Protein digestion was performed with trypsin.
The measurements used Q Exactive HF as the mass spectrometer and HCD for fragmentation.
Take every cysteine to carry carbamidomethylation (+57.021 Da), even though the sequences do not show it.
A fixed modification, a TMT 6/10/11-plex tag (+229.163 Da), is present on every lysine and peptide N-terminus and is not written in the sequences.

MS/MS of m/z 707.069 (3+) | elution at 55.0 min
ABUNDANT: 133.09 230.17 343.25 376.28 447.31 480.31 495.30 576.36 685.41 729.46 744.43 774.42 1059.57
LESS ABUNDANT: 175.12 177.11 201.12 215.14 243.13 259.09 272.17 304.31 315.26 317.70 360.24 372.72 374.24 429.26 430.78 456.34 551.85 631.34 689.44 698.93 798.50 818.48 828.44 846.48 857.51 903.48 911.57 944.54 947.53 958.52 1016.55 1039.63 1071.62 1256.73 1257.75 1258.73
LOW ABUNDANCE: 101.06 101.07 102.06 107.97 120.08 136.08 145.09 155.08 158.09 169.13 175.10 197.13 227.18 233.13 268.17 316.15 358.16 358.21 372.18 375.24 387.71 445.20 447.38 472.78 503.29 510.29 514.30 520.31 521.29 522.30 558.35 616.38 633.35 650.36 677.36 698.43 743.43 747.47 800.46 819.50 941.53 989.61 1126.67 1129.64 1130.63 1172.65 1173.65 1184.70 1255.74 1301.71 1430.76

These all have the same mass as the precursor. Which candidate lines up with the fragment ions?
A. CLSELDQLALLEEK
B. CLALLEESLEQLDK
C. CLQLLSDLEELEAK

C, sequence CLQLLSDLEELEAK. Match counts for b and y ions: 2 for A, 2 for B and 15 for C.

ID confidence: 90%
Marked peaks:
* 101.07 = Imm-Q
* 102.06 = Imm-E
* 230.17 = intact tag
* 358.16 = int. DLE
* 372.18 = int. LEE
* 376.28 = y1
* 447.31 = y2
* 503.29 = b2
* 522.30 = y7-NH3^2
* 558.35 = y3-H2O
* 576.36 = y3
* 631.34 = b3
* 689.44 = y4
* 744.43 = b4
* 800.46 = y5-H2O
* 818.48 = y5
* 857.51 = b5
* 944.54 = b6
* 947.53 = y6
* 1059.57 = b7
* 1172.65 = b8
* 1173.65 = b8 isotope
* 1301.71 = b9
* 1430.76 = b10